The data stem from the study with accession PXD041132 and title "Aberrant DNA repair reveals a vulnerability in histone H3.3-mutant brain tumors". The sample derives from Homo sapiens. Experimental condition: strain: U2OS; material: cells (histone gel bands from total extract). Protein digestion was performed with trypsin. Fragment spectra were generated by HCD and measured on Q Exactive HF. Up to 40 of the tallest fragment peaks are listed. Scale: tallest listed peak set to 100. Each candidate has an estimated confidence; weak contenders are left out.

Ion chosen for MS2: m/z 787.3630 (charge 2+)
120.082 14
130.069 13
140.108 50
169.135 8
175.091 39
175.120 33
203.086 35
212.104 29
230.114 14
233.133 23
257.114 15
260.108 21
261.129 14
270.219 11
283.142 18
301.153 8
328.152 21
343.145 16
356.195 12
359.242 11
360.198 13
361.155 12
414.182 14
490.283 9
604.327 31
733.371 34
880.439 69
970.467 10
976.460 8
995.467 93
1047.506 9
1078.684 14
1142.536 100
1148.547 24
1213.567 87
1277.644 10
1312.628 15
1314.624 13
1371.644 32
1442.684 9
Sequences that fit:
* MAGTAFDFENMK[+56.0262]R - 90%
Modifications: propionylation on K12
Calculated mass: 1572.7065 Da
Mass error: +3.2 ppm
Share of listed intensity explained: 72%
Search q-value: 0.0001
Organism: Homo sapiens
Measured neutral mass: 1572.711 Da
Order not fixed by the main ion series: none
Assigned peaks: 1142.54 is y8; 995.47 is y7; 1213.57 is y9; 880.44 is y6; 175.09 is a2; 203.09 is b2; 733.37 is y5; 175.12 is y1; 1371.64 is y11; 604.33 is y4; 212.10 is int. AGT-H2O; 260.11 is b3; 343.15 is b4-H2O; 120.08 is F immonium; 230.11 is int. AGT; 414.18 is b5-H2O; 1314.62 is y10; 361.16 is b4; 359.24 is y2; 490.28 is y3; 1442.68 is y12; 301.15 is int. AGTA